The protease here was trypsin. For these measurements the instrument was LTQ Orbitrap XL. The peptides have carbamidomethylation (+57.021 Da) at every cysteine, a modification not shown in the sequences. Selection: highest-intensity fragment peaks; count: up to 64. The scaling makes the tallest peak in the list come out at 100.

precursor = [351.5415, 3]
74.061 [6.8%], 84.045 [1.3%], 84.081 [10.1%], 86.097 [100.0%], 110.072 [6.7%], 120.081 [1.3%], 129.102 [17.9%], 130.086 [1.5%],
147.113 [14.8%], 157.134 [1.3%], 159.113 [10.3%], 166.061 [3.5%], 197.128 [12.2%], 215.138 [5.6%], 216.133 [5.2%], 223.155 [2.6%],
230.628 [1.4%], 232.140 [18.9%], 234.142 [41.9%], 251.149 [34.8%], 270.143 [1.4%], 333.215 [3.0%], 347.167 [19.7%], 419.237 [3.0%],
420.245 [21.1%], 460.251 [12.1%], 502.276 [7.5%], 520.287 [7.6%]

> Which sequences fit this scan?
LHPATLSVSK
Conf.: very high

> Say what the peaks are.
74.06 y1^2, 84.08 K-NH3 immonium, 86.10 L/I immonium, 110.07 H immonium, 129.10 y1-H2O, 130.09 y1-NH3, 147.11 y1, 197.13 internal-TL-H2O, 215.14 internal-TL, 216.13 y2-H2O, 223.16 a2, 234.14 y2, 251.15 b2, 270.14 internal-PAT, 333.22 y3, 419.24 b4, 420.25 y4, 502.28 b5-H2O, 520.29 b5

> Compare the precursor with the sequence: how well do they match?
The computed m/z is 351.5415; the error is therefore +0.1 ppm.

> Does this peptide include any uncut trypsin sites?
There are none.